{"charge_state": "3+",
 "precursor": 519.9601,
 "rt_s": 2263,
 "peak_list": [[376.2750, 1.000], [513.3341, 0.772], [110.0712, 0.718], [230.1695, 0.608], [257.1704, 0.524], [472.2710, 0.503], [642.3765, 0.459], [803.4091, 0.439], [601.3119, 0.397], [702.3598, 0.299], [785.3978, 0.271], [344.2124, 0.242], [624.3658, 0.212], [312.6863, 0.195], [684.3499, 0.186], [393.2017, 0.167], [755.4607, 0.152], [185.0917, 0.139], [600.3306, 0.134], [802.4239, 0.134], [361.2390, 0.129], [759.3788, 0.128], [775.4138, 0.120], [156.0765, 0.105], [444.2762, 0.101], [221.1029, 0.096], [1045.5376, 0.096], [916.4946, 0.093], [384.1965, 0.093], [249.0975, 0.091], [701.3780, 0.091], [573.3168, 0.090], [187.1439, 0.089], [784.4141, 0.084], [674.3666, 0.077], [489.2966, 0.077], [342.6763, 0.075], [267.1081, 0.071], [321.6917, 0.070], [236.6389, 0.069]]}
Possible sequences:
1. [+229.1629]-NQQ[+0.9840]TTIEHK[+229.1629], probability 95%
Modifications: a TMT 6/10/11-plex tag on the N-terminus, deamidation on Q3 and a TMT 6/10/11-plex tag on K9 | Elemental formula: C61[13C]8H114N16[15N]2O22 | Mass error: +1.3 ppm | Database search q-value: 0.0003 | Observed mass: 1556.858 Da | Order taken from the database: none
Peaks accounted for: 110.0712: imm. H; 230.1695: cleaved tag; 249.0975: internal EH-H2O; 257.1704: y2^2; 267.1081: internal EH; 312.6863: y3-H2O^2; 321.6917: y3^2; 344.2124: b1; 376.2750: y1; 444.2762: a2; 472.2710: b2; 513.3341: y2; 573.3168: a3; 601.3119: b3; 624.3658: y3-H2O; 642.3765: y3; 674.3666: a4; 684.3499: b4-H2O; 702.3598: b4; 755.4607: y4; 775.4138: a5; 785.3978: b5-H2O; 803.4091: b5; 916.4946: b6; 1045.5376: b7

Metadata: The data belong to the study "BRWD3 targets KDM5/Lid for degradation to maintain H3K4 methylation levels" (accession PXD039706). The biological material was derived from Drosophila melanogaster. Conditions of this sample: material: embryos; time: 18-24 h after egg laying; extract: anti-HA immunoprecipitation; mixed conditions: BRWD3-HA IP and Oregon-R control IP, 3 replicates each. The protein sample was treated with trypsin for digestion. Run on Orbitrap Fusion, fragmented with HCD.